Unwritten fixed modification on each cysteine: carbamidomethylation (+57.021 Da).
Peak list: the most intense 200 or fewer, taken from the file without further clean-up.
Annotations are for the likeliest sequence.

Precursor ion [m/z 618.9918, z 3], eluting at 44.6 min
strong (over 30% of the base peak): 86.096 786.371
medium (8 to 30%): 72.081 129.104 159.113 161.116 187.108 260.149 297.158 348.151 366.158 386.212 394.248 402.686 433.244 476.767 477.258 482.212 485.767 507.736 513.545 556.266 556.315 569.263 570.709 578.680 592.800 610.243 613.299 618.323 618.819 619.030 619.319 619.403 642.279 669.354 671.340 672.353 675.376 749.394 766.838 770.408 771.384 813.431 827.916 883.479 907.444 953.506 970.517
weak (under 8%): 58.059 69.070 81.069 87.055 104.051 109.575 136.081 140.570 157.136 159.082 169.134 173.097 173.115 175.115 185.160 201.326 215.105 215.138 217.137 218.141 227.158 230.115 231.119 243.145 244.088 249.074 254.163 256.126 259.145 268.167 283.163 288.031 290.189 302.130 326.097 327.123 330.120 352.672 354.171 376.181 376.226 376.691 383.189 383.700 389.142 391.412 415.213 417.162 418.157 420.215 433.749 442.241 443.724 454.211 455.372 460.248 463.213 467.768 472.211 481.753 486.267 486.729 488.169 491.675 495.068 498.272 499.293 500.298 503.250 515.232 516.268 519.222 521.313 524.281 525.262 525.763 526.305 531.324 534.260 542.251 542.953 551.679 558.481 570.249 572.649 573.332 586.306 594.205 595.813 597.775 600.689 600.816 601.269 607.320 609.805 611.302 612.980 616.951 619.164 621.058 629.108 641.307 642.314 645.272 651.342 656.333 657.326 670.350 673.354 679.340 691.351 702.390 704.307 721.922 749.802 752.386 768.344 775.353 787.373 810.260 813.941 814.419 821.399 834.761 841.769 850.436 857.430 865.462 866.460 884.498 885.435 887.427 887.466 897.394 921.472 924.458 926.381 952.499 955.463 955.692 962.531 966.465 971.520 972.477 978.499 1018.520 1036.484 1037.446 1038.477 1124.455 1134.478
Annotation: 72.08 -> immonium V, 86.10 -> immonium L/I, 87.06 -> immonium N, 159.11 -> int(SV-CO), 187.11 -> int(SV), 215.14 -> int(TI), 230.12 -> y2, 327.12 -> b4-H2O, 386.21 -> y3, 417.16 -> int(SVDD), 433.24 -> b9-H2O++, 433.75 -> b9-H2O++ 13C, 442.24 -> b9++, 476.77 -> b10-H2O++, 477.26 -> b10-NH3++, 485.77 -> b10++, 486.27 -> b10++ 13C, 486.73 -> y9++, 499.29 -> y4, 556.32 -> y5, 592.80 -> b12++, 612.98 -> precursor-H2O+++, 641.31 -> b13-H2O++, 651.34 -> b7-H2O, 669.35 -> b7, 671.34 -> y6, 752.39 -> b8-H2O, 770.41 -> b8, 786.37 -> y7, 787.37 -> y7 13C, 813.43 -> b16++, 865.46 -> b9-H2O, 866.46 -> b9-NH3, 883.48 -> b9, 885.44 -> y8, 952.50 -> b10-H2O, 953.51 -> b10-NH3, 955.46 -> y9-NH3, 970.52 -> b10, 971.52 -> b10 13C, 972.48 -> y9
Proposed sequence: TGGEKPVTISVDDGIRPN
Match confidence: 99%
Chemical formula: C78H131N23O29
Theoretical neutral mass: 1853.9483 Da
Precursor mass error: +2.8 ppm
Matched intensity: 37%
Backbone bonds with an ion: 10 of 17
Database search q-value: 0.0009
Protein match: acetyl-CoA C-acyltransferase (L484_017921, W9RJR4)
Location: 252-269
Measured neutral mass: 1853.954 Da

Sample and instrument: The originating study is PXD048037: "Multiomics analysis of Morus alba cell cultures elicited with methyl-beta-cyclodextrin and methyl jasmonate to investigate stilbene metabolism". Organism of origin: Morus alba. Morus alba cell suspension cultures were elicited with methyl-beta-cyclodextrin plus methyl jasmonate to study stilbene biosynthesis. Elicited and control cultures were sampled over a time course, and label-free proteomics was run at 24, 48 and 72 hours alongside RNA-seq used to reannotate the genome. Conditions of this sample: material: suspension culture cells; extract: total protein, phenol extraction, tryptic digest. Proteolysis was carried out with trypsin. The instrument was 6550 iFunnel Q-TOF LC/MS, and the fragmentation method was CID.